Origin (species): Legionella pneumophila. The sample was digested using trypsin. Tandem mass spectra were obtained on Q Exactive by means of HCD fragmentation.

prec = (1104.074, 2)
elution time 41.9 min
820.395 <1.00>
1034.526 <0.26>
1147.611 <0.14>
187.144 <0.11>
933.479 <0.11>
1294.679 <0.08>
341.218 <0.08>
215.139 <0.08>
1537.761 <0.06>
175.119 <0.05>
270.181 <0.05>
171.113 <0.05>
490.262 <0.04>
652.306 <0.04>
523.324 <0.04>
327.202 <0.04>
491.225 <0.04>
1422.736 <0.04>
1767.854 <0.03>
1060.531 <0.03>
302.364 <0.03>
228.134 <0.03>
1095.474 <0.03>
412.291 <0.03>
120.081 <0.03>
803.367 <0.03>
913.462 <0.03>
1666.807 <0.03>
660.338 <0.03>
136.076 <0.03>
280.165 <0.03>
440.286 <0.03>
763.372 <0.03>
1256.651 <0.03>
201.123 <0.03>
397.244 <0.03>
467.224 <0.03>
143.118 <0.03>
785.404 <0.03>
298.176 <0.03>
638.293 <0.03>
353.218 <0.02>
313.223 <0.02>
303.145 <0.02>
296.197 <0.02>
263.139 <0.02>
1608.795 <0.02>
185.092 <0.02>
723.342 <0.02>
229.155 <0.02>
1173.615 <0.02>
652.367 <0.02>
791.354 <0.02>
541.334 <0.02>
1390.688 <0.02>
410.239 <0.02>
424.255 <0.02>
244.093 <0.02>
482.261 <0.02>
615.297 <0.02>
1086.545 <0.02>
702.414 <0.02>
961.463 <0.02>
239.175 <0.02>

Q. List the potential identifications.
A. VAVGLTEDQFITIPAGQYER
Estimated confidence: near certain

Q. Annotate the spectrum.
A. 820.395 (y7) | 1034.526 (y9) | 1147.611 (y10) | 187.144 (int. LT-CO) | 933.479 (y8) | 1294.679 (y11) | 341.218 (int. AVGL) | 215.139 (int. LT) | 1537.761 (y13) | 175.119 (y1) | 270.181 (b3) | 171.113 (b2) | 652.306 (y5) | 523.324 (b6-H2O) | 327.202 (b4) | 1422.736 (y12) | 1767.854 (y15) | 1060.531 (b10) | 228.134 (int. AVG) | 412.291 (a5) | 120.081 (F immonium) | 803.367 (y7-NH3) | 913.462 (b9) | 1666.807 (y14) | 136.076 (Y immonium) | 440.286 (b5) | 1256.651 (b12-H2O) | 467.224 (y3) | 143.118 (a2) | 785.404 (b8) | 723.342 (y6) | 1173.615 (b11) | 652.367 (b7-H2O) | 541.334 (b6) | 244.093 (int. DQ)

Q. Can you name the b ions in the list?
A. b2, b3, b4, b5, b6, b8, b9, b10 and b11.